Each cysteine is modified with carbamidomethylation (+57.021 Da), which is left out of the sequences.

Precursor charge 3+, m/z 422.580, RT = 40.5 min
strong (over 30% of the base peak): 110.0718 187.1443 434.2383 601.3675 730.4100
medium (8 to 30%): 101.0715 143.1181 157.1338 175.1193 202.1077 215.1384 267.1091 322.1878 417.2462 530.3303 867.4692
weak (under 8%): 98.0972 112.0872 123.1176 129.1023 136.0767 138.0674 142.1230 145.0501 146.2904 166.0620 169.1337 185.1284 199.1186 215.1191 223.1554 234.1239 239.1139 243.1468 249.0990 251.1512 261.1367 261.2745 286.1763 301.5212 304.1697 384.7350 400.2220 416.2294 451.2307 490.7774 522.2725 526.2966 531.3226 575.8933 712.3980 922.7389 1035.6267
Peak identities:
  175.12 y1
  417.25 y3
  530.33 y4
  601.37 y5
  730.41 y6
  867.47 y7
  434.24 y7++
  490.78 y8++
  526.30 y9++
  215.14 b2
  286.18 b3
  400.22 y3-NH3
  712.40 y6-H2O
  187.14 a2
  157.13 internal LA-CO
  185.13 internal LA
  223.16 internal LH-CO
  239.11 internal HE-CO
  249.10 internal HE-H2O
  251.15 internal LH
  267.11 internal HE
  322.19 internal ALH
  451.23 internal ALHE
  110.07 imm(H)
  112.09 imm(R-NH3)
ID: TLALHEALLER, probability 99%
Mods: none | Chemical formula: C56H96N16O17 | Monoisotopic mass: 1264.7139 Da | Explained intensity: 79% | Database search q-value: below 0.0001 | Order not fixed by the main ion series: T1-L2, L9-E10

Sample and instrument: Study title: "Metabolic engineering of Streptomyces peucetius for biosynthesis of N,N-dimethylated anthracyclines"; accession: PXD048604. Organism of origin: Streptomyces peucetius subsp. caesius. Enzymatic digestion was performed using trypsin. Spectra were acquired by HCD fragmentation; the instrument was Q Exactive HF.